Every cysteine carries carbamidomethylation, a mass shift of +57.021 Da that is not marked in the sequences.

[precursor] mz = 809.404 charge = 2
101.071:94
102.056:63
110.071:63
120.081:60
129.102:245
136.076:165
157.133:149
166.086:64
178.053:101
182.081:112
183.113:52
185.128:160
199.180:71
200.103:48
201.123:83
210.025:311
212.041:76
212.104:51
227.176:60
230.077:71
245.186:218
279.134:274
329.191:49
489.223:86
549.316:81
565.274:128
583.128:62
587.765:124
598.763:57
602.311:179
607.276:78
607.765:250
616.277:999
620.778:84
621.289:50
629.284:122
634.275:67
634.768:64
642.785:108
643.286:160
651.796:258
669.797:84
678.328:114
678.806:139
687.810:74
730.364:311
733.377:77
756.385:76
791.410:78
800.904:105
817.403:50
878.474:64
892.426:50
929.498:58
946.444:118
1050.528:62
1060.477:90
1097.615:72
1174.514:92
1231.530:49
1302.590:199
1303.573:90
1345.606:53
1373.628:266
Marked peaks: 245.186 [y(2)], 329.191 [b(3)], 489.223 [b(4)], 602.311 [b(5)], 730.364 [b(6)], 817.403 [b(7)], 946.444 [b(8)], 1060.477 [b(9)], 1174.514 [b(10)], 587.765 [b(10)^2+], 1231.530 [b(11)], 616.277 [b(11)^2+], 1302.590 [b(12)], 651.796 [b(12)^2+], 1373.628 [b(13)], 227.176 [y(2)-H2O], 607.276 [b(11)-H2O^2+], 607.765 [b(11)-NH3^2+], 642.785 [b(12)-H2O^2+], 643.286 [b(12)-NH3^2+], 678.806 [b(13)-NH3^2+], 800.904 [prec-NH3^2+], 157.133 [AL-CO internal], 185.128 [AL internal], 200.103 [GAA internal], 101.071 [immonium Q], 102.056 [immonium E]
Top candidate: RTACIQSENNGAALL
Confidence: 0.99
Alternative assignments: -
Modified residues: only the fixed ones | Molecular formula: C65H112N22O24S | Calculated monoisotopic mass: 1616.7941 Da | Explained intensity: 56% | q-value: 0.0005 | From protein: Rab3 GTPase-activating protein non-catalytic subunit (RAB3GAP2, Q9H2M9) | Precursor neutral mass: 1616.793 Da | Peptide ends: one end was not made by the enzyme | Residues whose order the peaks leave open: R1-A3

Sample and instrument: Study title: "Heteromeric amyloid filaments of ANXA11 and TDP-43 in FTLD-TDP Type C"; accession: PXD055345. Origin (species): Homo sapiens. Experimental condition: material: prefrontal cortex, sarkosyl-insoluble filament extract; clinical group: FTLD-TDP type C; extract: sarkosyl-insoluble, chymotrypsin digest; fraction: 2. Proteins were subjected to digestion with chymotrypsin. Fragmentation by HCD; spectra measured on Q Exactive Plus.